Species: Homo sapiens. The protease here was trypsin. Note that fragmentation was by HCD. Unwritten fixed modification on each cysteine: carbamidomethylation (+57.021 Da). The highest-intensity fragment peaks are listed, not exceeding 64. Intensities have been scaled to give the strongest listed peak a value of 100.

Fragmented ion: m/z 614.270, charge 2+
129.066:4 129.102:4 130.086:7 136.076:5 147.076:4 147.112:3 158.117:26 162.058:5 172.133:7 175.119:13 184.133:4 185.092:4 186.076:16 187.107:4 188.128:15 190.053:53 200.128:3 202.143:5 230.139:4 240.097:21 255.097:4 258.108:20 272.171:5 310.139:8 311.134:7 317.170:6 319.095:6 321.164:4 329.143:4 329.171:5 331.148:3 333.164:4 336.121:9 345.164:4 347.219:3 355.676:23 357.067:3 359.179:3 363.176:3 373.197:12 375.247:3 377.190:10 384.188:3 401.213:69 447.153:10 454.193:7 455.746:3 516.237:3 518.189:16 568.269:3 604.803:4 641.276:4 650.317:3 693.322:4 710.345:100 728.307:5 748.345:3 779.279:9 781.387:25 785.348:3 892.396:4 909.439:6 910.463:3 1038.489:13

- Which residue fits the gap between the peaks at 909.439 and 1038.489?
  It works out to 129.050, which fits glutamate (E) (residue mass 129.043).

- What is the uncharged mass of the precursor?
  By the relation M = (m/z − 1.00728) × 2, M is 1226.525 Da.

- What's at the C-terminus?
  Arginine, i.e. R.

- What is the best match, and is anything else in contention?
  (ac)-M(ox)EQAPPDPER [90%]

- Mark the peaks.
  a1 = 162.058, y1 = 175.119, b1 = 190.053, int(EQ-H2O) = 240.097, b2-CH4SO = 255.097, int(EQ) = 258.108, int(PPD) = 310.139, int(EQA-H2O) = 311.134, b2 = 319.095, int(EQA) = 329.143, y6++ = 355.676, y3-NH3 = 384.188, y3 = 401.213, b3 = 447.153, b4-CH4SO = 454.193, y4 = 516.237, b4 = 518.189, y6-NH3 = 693.322, y6 = 710.345, y7 = 781.387, y8 = 909.439, y9 = 1038.489

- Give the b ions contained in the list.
  b1, b2, b3 and b4.

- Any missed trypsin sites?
  No site was missed.